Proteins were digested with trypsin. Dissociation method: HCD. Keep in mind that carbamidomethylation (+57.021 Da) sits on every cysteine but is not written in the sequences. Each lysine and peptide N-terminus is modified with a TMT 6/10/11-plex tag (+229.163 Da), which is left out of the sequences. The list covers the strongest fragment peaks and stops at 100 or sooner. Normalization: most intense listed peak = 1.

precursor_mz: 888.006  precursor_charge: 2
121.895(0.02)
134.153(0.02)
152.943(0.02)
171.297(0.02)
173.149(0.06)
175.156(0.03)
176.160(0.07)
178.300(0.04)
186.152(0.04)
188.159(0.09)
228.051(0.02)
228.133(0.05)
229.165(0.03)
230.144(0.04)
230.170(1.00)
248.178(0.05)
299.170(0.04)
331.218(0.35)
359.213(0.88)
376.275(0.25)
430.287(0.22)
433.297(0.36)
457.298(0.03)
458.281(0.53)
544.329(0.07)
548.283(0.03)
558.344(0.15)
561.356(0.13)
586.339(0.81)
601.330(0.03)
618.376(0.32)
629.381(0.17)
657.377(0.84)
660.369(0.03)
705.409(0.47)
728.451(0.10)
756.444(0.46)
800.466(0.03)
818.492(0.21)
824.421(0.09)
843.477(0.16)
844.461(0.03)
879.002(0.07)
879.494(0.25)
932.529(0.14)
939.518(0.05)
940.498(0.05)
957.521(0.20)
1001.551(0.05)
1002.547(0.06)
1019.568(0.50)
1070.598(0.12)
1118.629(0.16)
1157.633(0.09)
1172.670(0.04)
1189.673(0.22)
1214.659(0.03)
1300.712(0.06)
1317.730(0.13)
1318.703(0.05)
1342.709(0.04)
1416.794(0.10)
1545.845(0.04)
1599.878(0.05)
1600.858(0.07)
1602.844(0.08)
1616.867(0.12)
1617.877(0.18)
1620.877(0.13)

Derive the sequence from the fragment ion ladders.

Charge 2+ and m/z 888.006 put the neutral mass of the precursor at 1773.997 Da.

The y-ion series, read from the C-terminus, with a start of 19.018 (water plus a proton):
y1 376.275: +357.257 = K(+229.16)
y2 433.297: +57.022 = G
y3 561.356: +128.059 = Q
y4 618.376: +57.020 = G
y5 705.409: +87.033 = S
y6 818.492: +113.083 = L/I
y7 932.529: +114.037 = N
y8 1019.568: +87.039 = S
y9 1118.629: +99.061 = V
y10 1189.673: +71.044 = A
y11 1317.730: +128.057 = Q
y12 1416.794: +99.064 = V
Delta (MH+ - last y): 358.21 = E with the terminal +229.16

Starting from a proton (1.007), the b series reads from the N-terminus:
b1 359.213: +358.206 = E with the terminal +229.16
b2 458.281: +99.068 = V
b3 586.339: +128.058 = Q
b4 657.377: +71.038 = A
b5 756.444: +99.067 = V
b6 843.477: +87.033 = S
b7 957.521: +114.044 = N
b8 1070.598: +113.077 = L/I
b9 1157.633: +87.035 = S
b10 1214.659: +57.026 = G
b11 1342.709: +128.050 = Q
Interval from the last b ion to the full peptide (MH+ less H2O): 414.29 = possibly G + K(+229.16) (order not shown)

The peptide EVQAVSNLSGQGK is the match, with a theoretical mass of 1773.999 Da. Telling L from I takes more than these masses.

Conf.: 0.99
Assigned peaks:
* 230.170 = tag ion
* 359.213 = b1
* 657.377 = b4
* 586.339 = b3
* 458.281 = b2
* 1019.568 = y8
* 705.409 = y5
* 756.444 = b5
* 433.297 = y2
* 331.218 = a1
* 618.376 = y4
* 879.494 = p-NH3++
* 376.275 = y1
* 430.287 = a2
* 1189.673 = y10
* 818.492 = y6
* 957.521 = b7
* 629.381 = a4
* 843.477 = b6
* 1118.629 = y9
* 558.344 = a3
* 932.529 = y7
* 561.356 = y3
* 1317.730 = y11
* 1070.598 = b8
* 728.451 = a5
* 1416.794 = y12
* 1157.633 = b9
* 544.329 = y3-NH3
* 879.002 = p-H2O++
* 1002.547 = y8-NH3
* 1300.712 = y11-NH3
* 228.133 = int. VQ
* 1001.551 = y8-H2O
* 940.498 = b7-NH3
* 1342.709 = b11
* 299.170 = int. VQA
* 1214.659 = b10